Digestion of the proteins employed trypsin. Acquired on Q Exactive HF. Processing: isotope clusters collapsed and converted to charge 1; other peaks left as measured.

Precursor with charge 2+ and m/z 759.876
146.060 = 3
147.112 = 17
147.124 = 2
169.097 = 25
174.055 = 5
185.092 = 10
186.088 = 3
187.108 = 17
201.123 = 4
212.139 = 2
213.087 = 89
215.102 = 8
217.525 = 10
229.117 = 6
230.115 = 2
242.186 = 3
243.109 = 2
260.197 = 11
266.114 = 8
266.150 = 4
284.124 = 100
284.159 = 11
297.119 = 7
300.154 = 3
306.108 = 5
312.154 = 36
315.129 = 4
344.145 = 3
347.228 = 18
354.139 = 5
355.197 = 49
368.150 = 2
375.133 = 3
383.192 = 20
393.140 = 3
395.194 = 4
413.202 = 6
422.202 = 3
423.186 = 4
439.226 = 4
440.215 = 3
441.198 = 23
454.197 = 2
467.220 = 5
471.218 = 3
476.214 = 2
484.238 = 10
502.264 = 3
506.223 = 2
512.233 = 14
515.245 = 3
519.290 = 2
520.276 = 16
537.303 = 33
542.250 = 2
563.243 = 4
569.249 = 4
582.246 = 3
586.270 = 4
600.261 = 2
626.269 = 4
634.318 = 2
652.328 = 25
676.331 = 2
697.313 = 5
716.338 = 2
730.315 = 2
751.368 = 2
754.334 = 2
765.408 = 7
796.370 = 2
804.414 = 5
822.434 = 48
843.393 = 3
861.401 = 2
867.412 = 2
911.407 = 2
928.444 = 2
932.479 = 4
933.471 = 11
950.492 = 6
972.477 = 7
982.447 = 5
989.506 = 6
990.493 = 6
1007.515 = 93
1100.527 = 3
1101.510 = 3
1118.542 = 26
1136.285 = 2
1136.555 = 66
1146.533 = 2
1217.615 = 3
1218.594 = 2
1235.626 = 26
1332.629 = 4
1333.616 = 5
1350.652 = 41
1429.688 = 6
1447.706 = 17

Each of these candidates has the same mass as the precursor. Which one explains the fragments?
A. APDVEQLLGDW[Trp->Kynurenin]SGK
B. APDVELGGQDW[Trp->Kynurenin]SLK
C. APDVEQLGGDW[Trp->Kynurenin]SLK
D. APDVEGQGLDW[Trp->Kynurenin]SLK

D fits best.

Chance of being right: 90%
Assigned peaks: 147.112 (y1); 169.097 (b2); 185.092 (PD-CO internal); 186.088 (GQ internal); 187.108 (DV-CO internal); 201.123 (SL internal); 213.087 (PD internal); 215.102 (DV internal); 229.117 (VE internal); 242.186 (y2-H2O); 243.109 (GQG internal); 260.197 (y2); 266.114 (b3-H2O); 284.124 (b3); 297.119 (EGQ-H2O internal); 306.108 (DW[Trp->Kynurenin] internal); 312.154 (PDV internal); 315.129 (EGQ internal); 344.145 (DVE internal); 347.228 (y3); 355.197 (a4); 383.192 (b4); 393.140 (DW[Trp->Kynurenin]S internal); 441.198 (PDVE internal); 476.214 (GLDW[Trp->Kynurenin] internal); 484.238 (a5); 506.223 (LDW[Trp->Kynurenin]S internal); 512.233 (b5); 519.290 (y4-H2O); 520.276 (y4-NH3); 537.303 (y4); 569.249 (b6); 634.318 (y5-H2O); 652.328 (y5); 697.313 (b7); 751.368 (prec-NH3²⁺); 754.334 (b8); 765.408 (y6); 804.414 (y7-H2O); 822.434 (y7); 867.412 (b9); 932.479 (y8-H2O); 933.471 (y8-NH3); 950.492 (y8); 982.447 (b10); 989.506 (y9-H2O); 990.493 (y9-NH3); 1007.515 (y9); 1118.542 (y10-H2O); 1136.555 (y10); 1217.615 (y11-H2O); 1218.594 (y11-NH3); 1235.626 (y11); 1332.629 (y12-H2O); 1333.616 (y12-NH3); 1350.652 (y12); 1429.688 (y13-H2O); 1447.706 (y13)